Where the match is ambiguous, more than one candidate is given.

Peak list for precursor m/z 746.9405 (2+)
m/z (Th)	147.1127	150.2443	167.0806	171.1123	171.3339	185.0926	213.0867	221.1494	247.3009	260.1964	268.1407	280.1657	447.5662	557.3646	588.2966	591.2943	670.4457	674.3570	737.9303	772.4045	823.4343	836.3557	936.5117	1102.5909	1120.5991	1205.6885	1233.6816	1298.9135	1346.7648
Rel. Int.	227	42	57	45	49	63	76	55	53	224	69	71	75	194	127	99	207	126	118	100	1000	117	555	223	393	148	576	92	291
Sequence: (-17.03)-QRVELVDLPSLIK
Posterior probability: 0.99
Mods: cyclisation to pyroglutamate on the N-terminus | Chemical formula: C68H117N17O20 | Matched intensity: 79% | Cleavages seen: 6 of 12 | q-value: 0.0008 | Order not fixed by the main ion series: Q1-R2, V3-D7, P9-S10
Peaks accounted for: 147.1127 (y1) | 167.0806 (int PS-H2O) | 185.0926 (int PS) | 260.1964 (y2) | 268.1407 (b2) | 557.3646 (y5) | 670.4457 (y6) | 737.9303 (prec-H2O++) | 823.4343 (b7) | 936.5117 (b8) | 1102.5909 (b10-H2O) | 1120.5991 (b10) | 1205.6885 (a11) | 1233.6816 (b11) | 1346.7648 (b12)

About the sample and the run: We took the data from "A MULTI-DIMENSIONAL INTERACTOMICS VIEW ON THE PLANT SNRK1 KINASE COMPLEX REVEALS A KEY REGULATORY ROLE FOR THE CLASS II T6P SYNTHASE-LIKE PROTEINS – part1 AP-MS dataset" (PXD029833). Source species: Arabidopsis thaliana. Digestion enzyme: trypsin.